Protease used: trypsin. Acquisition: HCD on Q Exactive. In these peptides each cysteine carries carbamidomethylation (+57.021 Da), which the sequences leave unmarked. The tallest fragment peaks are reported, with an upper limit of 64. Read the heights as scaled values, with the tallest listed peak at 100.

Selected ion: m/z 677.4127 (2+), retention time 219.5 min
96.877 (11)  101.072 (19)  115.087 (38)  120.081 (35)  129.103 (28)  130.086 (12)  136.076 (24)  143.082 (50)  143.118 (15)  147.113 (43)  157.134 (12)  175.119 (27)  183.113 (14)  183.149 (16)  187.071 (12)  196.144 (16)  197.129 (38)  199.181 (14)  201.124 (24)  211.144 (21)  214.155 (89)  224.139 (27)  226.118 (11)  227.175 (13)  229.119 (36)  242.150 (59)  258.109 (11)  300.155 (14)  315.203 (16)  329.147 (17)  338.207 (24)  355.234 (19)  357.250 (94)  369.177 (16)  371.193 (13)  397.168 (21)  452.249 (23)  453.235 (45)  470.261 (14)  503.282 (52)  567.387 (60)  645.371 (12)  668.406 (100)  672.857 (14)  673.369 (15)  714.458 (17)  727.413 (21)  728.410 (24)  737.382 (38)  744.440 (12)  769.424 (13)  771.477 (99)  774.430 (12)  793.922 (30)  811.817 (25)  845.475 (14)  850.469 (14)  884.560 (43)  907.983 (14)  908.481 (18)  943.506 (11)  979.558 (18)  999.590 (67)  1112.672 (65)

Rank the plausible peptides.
{"QLIDIGFPLPLK": "99%"}

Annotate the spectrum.
- y1, 147.11
- y3, 357.25
- y5, 567.39
- y6, 714.46
- y7, 771.48
- y8, 884.56
- y9, 999.59
- y10, 1112.67
- b2, 242.15
- b3, 355.23
- b4, 470.26
- y1-H2O, 129.10
- y1-NH3, 130.09
- b2-H2O, 224.14
- b3-NH3, 338.21
- b4-H2O, 452.25
- b4-NH3, 453.24
- b7-H2O, 769.42
- b9-H2O, 979.56
- a1, 101.07
- a2, 214.16
- p-H2O^2+, 668.41
- int. PL-CO, 183.15
- int. LI-CO, 199.18
- int. ID-CO, 201.12
- int. PL, 211.14
- int. LI, 227.18
- int. ID, 229.12
- F immonium, 120.08

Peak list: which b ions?
b2, b3 and b4.

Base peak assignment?
Ion p-H2O^2+ is the peak at m/z 668.406: the whole peptide after loss of water.

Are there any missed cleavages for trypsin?
Zero missed sites.

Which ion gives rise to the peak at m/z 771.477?
The peak at m/z 771.477 is assigned to y7, which represents the last 7 residues (GFPLPLK), charge 1+.